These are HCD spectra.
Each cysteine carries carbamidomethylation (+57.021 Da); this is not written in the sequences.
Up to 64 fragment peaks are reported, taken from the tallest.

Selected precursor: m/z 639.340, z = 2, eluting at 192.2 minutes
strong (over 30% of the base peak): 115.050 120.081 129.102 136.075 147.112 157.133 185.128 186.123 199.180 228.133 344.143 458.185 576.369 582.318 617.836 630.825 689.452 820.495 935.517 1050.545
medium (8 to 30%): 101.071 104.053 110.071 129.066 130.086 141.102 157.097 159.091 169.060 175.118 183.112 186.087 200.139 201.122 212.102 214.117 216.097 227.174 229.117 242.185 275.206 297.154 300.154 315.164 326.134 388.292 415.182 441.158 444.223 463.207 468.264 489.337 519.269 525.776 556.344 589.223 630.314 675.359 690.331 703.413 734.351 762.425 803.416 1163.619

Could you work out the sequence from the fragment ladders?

Precursor neutral mass is 1276.665 Da (m/z 639.340, charge state 2+).

The y-ion series, read from the C-terminus, with a start of 19.018 (water plus a proton):
y1 147.112: +128.094 = K
y2 275.206: +128.094 = K
y3 388.292: +113.086 = L/I
y4 489.337: +101.045 = T
y5 576.369: +87.032 = S
y6 689.452: +113.083 = L/I
y7 820.495: +131.043 = M
y8 935.517: +115.022 = D
y9 1050.545: +115.028 = D
y10 1163.619: +113.074 = L/I
Delta mass, final y ion to intact peptide (MH+): 114.05 = tentatively N, or G + G

b ladder, read from the N-terminal end, beginning with a proton (1.007):
b ion 115.050: +114.043 = tentatively N, or G + G
b ion 228.133: +113.083 = L/I
b ion 458.185: +230.052 = tentatively D + D
b ion 589.223: +131.038 = M

These steps get as far as [gap 114.043]LDDMLSTLKK, leaving the gaps open. Mass does not tell L from I, so L stands for either.

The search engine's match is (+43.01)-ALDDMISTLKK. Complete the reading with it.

The gap of 114.043 is (+43.01)-A, calculated 114.043.
Whole peptide: calculated 1276.670 Da, measured 1276.665.

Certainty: 99%
Peak annotations: {"104.053": "imm. M", "115.050": "b1", "129.102": "y1-H2O", "130.086": "y1-NH3", "147.112": "y1", "183.112": "int(IS-H2O)", "200.139": "a2", "201.122": "int(IS)", "228.133": "b2", "229.117": "int(LD)", "242.185": "int(LK)", "275.206": "y2", "315.164": "a3", "344.143": "int(LDD)", "388.292": "y3", "458.185": "b4", "468.264": "y8++", "489.337": "y4", "525.776": "y9++", "576.369": "y5", "582.318": "y10++", "589.223": "b5", "630.825": "precursor-NH3++", "689.452": "y6", "820.495": "y7", "935.517": "y8", "1050.545": "y9", "1163.619": "y10"}